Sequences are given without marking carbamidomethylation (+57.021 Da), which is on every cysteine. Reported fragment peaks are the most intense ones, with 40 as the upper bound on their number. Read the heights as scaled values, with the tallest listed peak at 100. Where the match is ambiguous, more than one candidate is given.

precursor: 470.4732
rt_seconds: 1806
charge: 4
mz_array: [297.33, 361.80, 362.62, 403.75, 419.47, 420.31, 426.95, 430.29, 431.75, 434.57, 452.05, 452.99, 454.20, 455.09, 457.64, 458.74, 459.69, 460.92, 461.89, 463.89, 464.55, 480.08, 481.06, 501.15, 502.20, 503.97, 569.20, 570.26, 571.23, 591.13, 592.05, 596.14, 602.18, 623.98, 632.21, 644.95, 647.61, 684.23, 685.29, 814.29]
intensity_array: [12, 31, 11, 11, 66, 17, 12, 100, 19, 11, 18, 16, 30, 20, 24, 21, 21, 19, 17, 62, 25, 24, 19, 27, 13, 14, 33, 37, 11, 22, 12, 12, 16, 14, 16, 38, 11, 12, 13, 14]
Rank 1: not identified
Neutral mass: 1877.864 Da

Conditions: The proteins underwent trypsin digestion. Dissociation method: CID. MS2 resolution: low (0.5 m/z tolerance).